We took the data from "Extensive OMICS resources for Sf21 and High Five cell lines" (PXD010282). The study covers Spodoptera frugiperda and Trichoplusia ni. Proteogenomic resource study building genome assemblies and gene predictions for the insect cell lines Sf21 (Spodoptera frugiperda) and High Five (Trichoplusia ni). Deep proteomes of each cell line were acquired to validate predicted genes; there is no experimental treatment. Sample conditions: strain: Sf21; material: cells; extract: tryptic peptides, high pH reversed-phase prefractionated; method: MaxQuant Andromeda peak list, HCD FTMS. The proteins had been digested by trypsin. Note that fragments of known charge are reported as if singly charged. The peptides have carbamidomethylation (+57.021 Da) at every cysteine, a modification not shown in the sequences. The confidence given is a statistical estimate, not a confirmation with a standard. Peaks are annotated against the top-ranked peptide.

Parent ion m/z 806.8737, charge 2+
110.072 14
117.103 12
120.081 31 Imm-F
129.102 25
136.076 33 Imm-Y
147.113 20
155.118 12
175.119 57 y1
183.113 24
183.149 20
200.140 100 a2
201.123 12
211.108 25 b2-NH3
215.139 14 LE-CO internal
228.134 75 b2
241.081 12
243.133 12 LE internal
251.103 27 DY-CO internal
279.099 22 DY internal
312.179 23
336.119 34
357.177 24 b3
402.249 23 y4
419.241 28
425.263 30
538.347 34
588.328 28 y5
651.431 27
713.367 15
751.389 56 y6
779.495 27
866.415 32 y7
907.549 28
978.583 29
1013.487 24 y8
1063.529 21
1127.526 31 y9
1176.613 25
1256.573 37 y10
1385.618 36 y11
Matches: {"NLEENFDYWGGIR": "99%"}
Modifications: none
Elemental formula: C73H101N19O23
Calculated monoisotopic mass: 1611.7318 Da
Mass error: +0.7 ppm
Bonds covered: 9 of 12
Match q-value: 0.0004
Stretches of unproven order: N1-L2, G10-I12